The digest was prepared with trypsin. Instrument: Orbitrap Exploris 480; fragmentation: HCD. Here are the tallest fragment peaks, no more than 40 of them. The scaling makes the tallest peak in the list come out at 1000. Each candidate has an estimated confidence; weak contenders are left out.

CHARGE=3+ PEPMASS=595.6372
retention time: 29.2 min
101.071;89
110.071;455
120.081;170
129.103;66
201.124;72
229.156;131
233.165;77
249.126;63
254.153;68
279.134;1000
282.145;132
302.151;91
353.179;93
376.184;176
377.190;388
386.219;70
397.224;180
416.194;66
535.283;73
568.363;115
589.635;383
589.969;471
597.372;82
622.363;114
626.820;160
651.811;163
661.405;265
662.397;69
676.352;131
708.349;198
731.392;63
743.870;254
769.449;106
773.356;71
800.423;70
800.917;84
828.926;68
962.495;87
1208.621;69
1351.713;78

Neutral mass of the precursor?
Evaluating 3 × (m/z − 1.00728) gives 1783.890 Da.

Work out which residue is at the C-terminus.
Tyrosine, Y.

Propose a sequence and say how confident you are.
1) QGLAIRFPEEEVHPY 0.99

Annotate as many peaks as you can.
101.071 -> a_1 | 110.071 -> immonium H | 120.081 -> immonium F | 279.134 -> y_2 | 282.145 -> b_3-NH3 | 353.179 -> b_4-NH3 | 416.194 -> y_3 | 589.635 -> prec-H2O³⁺ | 589.969 -> prec-NH3³⁺ | 622.363 -> b_6-NH3 | 626.820 -> b_11-H2O²⁺ | 651.811 -> y_10²⁺ | 676.352 -> b_12-H2O²⁺ | 708.349 -> y_11²⁺ | 743.870 -> y_12²⁺ | 773.356 -> y_6 | 800.423 -> y_13²⁺ | 828.926 -> y_14²⁺ | 1351.713 -> b_12-H2O

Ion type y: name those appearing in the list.
y2, y3, y6, y10, y11, y12, y13 and y14.

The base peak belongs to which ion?
mz=279.134; ion=y_2; description=the last 2 residues (PY), charge 1+

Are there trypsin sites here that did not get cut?
Number missed: 1, directly after R6.